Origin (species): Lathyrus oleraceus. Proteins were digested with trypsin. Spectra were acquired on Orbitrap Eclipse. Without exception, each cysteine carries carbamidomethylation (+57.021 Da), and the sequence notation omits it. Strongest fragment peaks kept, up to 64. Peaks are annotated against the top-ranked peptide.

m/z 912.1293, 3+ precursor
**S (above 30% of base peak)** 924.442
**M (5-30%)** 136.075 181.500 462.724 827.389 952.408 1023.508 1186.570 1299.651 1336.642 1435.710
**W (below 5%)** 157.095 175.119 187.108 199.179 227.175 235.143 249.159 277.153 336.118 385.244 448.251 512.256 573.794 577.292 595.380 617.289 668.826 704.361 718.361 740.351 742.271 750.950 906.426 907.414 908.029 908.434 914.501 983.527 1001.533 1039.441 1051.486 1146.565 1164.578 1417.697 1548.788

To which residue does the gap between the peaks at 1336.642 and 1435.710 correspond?
Gap of 99.068 observed, consistent with residue mass 99.068 for valine (V).

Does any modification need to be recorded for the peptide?
Yes. Modification(s): oxidation on M8.

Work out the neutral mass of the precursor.
Subtract 1.00728 from the m/z and multiply the result by 3: 2733.366 Da.

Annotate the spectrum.
175.12 [y(1) +R], 448.25 [y(4) +SVS], 577.29 [y(5) +E], 740.35 [y(6) +Y], 827.39 [y(7) +S], 924.44 [y(8) +P], 462.72 [y(8)²⁺], 1023.51 [y(9) +V], 512.26 [y(9)²⁺], 1186.57 [y(10) +Y], 1299.65 [y(11) +L], 227.18 [b(2) +LI], 385.24 [b(4) +AS], 595.38 [b(6) +PL], 914.50 [b(9) +TM(+15.99)A], 1001.53 [b(10) +S], 1336.64 [b(13) +YGD], 1435.71 [b(14) +V], 1548.79 [b(15) +L], 906.43 [y(8)-H2O], 907.41 [y(8)-NH3], 983.53 [b(10)-H2O], 1417.70 [b(14)-H2O], 199.18 [a(2)], 187.11 [internal-SV], 249.16 [internal-LY-CO], 277.15 [internal-LY], 336.12 [internal-YGD], 136.08 [Imm-Y]

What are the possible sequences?
  LIASPLTM(+15.99)ASYGDVLYVPSYESVSR [99%]

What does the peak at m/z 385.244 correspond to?
m/z 385.244 is identified as b(4), representing the first 4 residues (LIAS), charge 1+.

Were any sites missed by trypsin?
No missed sites.

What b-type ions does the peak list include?
b2, b4, b6, b9, b10, b13, b14 and b15.

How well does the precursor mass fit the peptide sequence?
The error is +3.3 ppm, given a calculated m/z of 912.1263.